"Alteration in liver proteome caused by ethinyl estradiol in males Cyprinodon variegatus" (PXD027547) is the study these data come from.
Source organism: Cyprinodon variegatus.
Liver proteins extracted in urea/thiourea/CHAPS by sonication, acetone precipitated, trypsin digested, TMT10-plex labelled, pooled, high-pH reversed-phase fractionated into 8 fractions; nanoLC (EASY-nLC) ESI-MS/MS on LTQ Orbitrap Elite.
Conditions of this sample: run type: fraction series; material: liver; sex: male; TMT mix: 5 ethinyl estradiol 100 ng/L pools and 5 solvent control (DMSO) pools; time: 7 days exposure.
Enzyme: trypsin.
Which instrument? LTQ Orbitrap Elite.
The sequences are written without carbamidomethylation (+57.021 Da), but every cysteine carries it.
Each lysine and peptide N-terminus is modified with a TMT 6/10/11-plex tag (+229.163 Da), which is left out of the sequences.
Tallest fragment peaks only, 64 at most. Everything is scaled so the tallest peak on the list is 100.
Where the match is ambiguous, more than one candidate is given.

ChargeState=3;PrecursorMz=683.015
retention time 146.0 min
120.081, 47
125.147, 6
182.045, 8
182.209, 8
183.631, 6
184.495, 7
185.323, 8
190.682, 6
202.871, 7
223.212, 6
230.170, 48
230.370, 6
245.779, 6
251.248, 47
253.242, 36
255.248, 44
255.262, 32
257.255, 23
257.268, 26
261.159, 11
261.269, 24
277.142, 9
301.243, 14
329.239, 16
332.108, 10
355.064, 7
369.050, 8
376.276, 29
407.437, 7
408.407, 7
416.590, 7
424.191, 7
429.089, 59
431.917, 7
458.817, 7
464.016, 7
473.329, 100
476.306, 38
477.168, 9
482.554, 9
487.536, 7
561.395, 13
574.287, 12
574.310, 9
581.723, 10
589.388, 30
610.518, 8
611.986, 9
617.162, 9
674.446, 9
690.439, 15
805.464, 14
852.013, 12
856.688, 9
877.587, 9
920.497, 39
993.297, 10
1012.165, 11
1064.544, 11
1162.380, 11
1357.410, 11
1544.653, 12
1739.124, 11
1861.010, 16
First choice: VFITDDFNDM(ox)MPK (55%); VFITDDFNDMM(ox)PK (45%)
From protein: Endoplasmin (A0A3Q2FP25)
Residues: 418-430
Organism: Cyprinodon variegatus
Assigned peaks (first sequence):
Imm-F 120.08
intact tag 230.17
a1+ 301.24
b1+ 329.24
int. TDD 332.11
y1+ 376.28
y2+ 473.33
b2+ 476.31
a3+ 561.40
b3+ 589.39
b4+ 690.44
b5+ 805.46
b6+ 920.50